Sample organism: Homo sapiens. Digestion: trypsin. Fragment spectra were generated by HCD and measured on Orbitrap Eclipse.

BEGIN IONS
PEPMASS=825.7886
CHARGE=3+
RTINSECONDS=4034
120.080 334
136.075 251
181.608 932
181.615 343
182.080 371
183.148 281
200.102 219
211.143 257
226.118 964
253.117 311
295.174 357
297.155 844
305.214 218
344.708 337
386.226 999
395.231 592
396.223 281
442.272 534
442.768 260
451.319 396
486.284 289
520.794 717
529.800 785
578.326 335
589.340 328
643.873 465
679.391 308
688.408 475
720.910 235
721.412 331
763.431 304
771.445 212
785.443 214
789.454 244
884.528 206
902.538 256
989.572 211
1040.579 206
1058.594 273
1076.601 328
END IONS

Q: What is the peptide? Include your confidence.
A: [TMTpro]-HFVTISSPLATQIPQAVGAAY
Est. probability: 0.99

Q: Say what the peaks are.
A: 120.080 is imm. F | 136.075 is imm. Y | 182.080 is y1 | 183.148 is internal PL-CO | 200.102 is internal QA | 211.143 is internal PL | 226.118 is internal PQ | 253.117 is y2 | 295.174 is b2 2+ | 297.155 is internal PQA | 305.214 is whole tag | 344.708 is b3 2+ | 386.226 is b4-H2O 2+ | 395.231 is b4 2+ | 396.223 is internal PQAV | 442.272 is b1 | 442.768 is b5-H2O 2+ | 486.284 is b6-H2O 2+ | 529.800 is b7-H2O 2+ | 578.326 is b8-H2O 2+ | 589.340 is b2 | 643.873 is b9 2+ | 679.391 is b10 2+ | 688.408 is b3 | 720.910 is b11-H2O 2+ | 721.412 is b11-H2O 2+ isotope | 771.445 is b4-H2O | 789.454 is b4 | 884.528 is b5-H2O | 902.538 is b5 | 989.572 is b6 | 1058.594 is b7-H2O | 1076.601 is b7

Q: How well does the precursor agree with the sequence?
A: Error in ppm: -2.2 (calculated m/z 825.7904).

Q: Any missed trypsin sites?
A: Count: 0.